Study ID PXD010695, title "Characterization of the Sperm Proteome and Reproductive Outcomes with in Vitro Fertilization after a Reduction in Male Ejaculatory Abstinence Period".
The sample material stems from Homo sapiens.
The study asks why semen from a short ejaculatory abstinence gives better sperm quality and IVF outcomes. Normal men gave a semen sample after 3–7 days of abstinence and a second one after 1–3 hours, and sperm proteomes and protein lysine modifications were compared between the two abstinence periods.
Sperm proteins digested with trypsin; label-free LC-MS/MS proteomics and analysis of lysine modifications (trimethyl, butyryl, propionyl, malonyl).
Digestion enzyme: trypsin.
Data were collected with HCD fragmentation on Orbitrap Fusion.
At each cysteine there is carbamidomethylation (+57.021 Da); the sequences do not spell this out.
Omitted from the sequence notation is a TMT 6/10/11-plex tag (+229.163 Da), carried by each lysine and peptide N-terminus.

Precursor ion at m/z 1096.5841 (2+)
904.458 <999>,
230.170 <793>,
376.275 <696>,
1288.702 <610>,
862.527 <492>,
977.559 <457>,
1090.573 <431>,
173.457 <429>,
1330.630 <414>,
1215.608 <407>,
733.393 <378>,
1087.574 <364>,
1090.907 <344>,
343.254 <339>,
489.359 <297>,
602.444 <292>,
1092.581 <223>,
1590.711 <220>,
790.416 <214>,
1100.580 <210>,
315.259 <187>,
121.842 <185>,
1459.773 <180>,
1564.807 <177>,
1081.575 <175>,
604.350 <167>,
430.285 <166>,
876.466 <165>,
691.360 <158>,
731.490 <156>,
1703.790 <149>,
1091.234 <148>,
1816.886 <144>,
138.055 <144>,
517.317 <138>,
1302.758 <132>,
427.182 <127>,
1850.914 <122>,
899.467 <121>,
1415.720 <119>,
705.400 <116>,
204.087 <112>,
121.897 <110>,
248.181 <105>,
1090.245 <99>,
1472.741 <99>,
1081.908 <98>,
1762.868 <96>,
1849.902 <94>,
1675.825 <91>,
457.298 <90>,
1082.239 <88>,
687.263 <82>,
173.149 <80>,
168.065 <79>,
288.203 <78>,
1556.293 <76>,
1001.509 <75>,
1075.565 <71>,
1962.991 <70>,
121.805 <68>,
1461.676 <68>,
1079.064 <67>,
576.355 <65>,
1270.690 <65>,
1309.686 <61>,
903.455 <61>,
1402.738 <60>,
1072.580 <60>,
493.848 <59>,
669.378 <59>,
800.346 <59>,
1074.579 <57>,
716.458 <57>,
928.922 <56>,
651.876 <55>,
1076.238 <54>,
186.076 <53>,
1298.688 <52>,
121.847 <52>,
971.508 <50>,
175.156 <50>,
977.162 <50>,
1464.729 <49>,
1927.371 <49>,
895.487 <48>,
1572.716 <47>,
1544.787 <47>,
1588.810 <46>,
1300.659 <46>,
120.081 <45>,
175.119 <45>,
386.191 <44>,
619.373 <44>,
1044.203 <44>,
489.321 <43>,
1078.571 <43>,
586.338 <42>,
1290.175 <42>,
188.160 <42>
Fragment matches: 376.275 = y1; 489.359 = y2; 602.444 = y3; 731.490 = y4; 862.527 = y5; 977.559 = y6; 1092.581 = y7; 1288.702 = y9; 1402.738 = y10; 1459.773 = y11; 1588.810 = y12; 1675.825 = y13; 1762.868 = y14; 1849.902 = y15; 343.254 = b1; 430.285 = b2; 517.317 = b3; 604.350 = b4; 733.393 = b5; 790.416 = b6; 904.458 = b7; 1001.509 = b8; 1100.580 = b9; 1215.608 = b10; 1330.630 = b11; 1461.676 = b12; 1590.711 = b13; 1703.790 = b14; 1816.886 = b15; 1074.579 = y7-H2O; 1075.565 = y7-NH3; 1270.690 = y9-H2O; 586.338 = b4-H2O; 1572.716 = b13-H2O; 315.259 = a1; 489.321 = a3; 576.355 = a4; 705.400 = a5; 876.466 = a7; 1072.580 = a9; 1087.574 = prec-H2O++; 427.182 = internal PVDD; 687.263 = internal PVDDME; 230.170 = intact tag; 1850.914 = y15 isotope
Proposed peptide: LSSSEGNPVDDMELIK
ID confidence: 99%
Lower-ranked matches: n/a
Theoretical neutral mass: 2191.1448 Da; Protein match: Dynein axonemal heavy chain 1 (DNAH1, Q9P2D7); Residues: 3398-3413; Species: Homo sapiens; Order not shown by the fragments: none